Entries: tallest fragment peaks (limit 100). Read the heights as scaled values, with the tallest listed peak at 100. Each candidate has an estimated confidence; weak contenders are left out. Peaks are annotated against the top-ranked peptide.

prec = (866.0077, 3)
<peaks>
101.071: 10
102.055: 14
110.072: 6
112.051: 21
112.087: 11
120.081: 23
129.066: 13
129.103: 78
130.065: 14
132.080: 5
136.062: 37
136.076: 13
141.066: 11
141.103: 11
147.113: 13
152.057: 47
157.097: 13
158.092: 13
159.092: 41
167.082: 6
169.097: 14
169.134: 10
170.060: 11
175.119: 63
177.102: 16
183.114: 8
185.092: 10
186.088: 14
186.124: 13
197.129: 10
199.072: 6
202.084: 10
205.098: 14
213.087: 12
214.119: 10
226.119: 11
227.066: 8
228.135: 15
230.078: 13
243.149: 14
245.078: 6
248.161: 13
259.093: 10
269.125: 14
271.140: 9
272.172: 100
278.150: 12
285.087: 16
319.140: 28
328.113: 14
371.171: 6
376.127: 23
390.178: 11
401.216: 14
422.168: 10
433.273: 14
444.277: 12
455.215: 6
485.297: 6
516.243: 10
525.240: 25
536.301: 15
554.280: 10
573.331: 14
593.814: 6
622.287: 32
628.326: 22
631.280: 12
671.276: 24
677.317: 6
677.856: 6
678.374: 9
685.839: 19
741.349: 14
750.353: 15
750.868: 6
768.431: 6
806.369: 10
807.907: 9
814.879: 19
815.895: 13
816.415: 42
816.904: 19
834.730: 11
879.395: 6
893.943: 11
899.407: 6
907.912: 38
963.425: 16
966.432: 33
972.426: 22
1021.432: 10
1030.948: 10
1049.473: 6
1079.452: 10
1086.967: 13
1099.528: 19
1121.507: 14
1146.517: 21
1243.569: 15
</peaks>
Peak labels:
- 175.119: y_1 +R
- 444.277: y_8(2+)
- 129.066: b_2 +AG
- 228.135: b_3 +V
- 158.092: y_1-NH3
- 536.301: y_10-H3PO4(2+)
- 593.814: y_11-H3PO4(2+)
- 677.317: y_12-H3PO4(2+)
- 1021.432: y_18-H3PO4(2+)
- 101.071: a_2
- 102.055: imm E
- 112.087: imm R-NH3
Candidate: AGVNDEGEEEDS[+79.9663]DS[+79.9663]DRVLSSAVR (low) or AGVNDEGEEEDS[+79.9663]DSDRVLS[+79.9663]SAVR (very low) or AGVNDEGEEEDS[+79.9663]DSDRVLSS[+79.9663]AVR (very low)
Source protein: DUF4211 domain-containing protein (NCU00448, Q7RXZ6)
Species: Neurospora crassa

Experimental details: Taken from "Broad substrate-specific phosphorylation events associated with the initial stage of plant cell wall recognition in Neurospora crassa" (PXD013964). The biological material was derived from Neurospora crassa. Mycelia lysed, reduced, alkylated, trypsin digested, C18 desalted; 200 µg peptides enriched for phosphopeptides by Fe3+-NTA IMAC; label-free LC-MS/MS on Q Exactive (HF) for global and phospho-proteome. Conditions of this sample: strain: FGSC 2489; genotype: wild type; medium: Vogel's salts, pre-grown on 2% sucrose; treatment: cellobiose; dose: 0.5%; time: 2 minute; extract: IMAC phosphopeptide enrichment. Protease for the digest: trypsin.